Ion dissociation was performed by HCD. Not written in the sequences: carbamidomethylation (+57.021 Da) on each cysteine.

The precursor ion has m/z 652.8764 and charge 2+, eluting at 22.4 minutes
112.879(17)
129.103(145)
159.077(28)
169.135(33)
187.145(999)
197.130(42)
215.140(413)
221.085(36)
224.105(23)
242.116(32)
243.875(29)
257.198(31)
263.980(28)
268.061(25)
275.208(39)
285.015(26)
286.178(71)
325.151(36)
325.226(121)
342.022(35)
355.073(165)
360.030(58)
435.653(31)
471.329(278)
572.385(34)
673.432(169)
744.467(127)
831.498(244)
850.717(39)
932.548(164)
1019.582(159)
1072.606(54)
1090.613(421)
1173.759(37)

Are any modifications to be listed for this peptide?
No.

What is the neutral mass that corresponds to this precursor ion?
Take the m/z, subtract 1.00728, multiply what remains by 2, and you get 1303.738 Da.

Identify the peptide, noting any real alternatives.
TIASTSATTPVKK [confident]

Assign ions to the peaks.
y2 at 275.208, y4 at 471.329, y5 at 572.385, y6 at 673.432, y7 at 744.467, y8 at 831.498, y9 at 932.548, y10 at 1019.582, y11 at 1090.613, b2 at 215.140, b3 at 286.178, y1-18 at 129.103, y2-18 at 257.198, y11-18 at 1072.606, b2-18 at 197.130, a2 at 187.145, int. AS at 159.077, int. PVK at 325.226

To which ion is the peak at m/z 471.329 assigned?
The ion y4 gives the peak at m/z 471.329; it corresponds to the last 4 residues (PVKK), charge 1+.

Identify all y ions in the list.
y2, y4, y5, y6, y7, y8, y9, y10 and y11.

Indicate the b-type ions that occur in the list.
b2 and b3.

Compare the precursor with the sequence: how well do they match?
The error is +2.7 ppm, given a calculated m/z of 652.8746.